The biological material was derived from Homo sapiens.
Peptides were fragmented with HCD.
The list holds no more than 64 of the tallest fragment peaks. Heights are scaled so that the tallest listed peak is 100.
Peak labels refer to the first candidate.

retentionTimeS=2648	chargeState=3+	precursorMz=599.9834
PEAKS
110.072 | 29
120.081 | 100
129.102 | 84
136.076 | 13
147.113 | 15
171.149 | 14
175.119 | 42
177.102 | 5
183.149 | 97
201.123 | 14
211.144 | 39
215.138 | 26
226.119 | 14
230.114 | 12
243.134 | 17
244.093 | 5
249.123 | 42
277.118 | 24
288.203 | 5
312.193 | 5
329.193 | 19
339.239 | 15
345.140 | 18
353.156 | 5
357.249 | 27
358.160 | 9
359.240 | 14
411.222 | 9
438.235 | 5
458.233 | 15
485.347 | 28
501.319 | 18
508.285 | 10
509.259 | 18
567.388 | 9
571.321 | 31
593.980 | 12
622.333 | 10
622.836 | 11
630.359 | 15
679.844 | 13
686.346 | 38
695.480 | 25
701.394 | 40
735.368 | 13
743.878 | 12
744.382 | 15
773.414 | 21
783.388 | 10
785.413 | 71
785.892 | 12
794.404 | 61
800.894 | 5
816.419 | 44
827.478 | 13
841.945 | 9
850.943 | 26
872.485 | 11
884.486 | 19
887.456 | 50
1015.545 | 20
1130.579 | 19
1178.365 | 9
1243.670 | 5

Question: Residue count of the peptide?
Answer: 16 residues in total.

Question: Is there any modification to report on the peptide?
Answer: Modifications to report: none.

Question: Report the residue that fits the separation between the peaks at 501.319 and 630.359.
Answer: The difference is 129.040, which corresponds to glutamate (E), residue mass 129.043.

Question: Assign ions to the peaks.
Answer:
183.149,a2
794.404,y14 2+
887.456,y8
816.419,y7
175.119,y1
701.394,y6
211.144,b2
850.943,y15 2+
1015.545,y9
1130.579,y10
345.140,internal TQD
501.319,y4
744.382,y13 2+ 13C
630.359,y5
735.368,y13-NH3 2+
679.844,y12 2+
743.878,y13 2+
785.892,y14-NH3 2+
593.980,precursor-H2O 3+
622.836,y11 2+ 13C
783.388,b7
508.285,y9 2+
622.333,y11 2+
841.945,y15-H2O 2+
1243.670,y11
312.193,b3

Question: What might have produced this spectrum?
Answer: PLTQDLDKADAENIVR, probability 0.99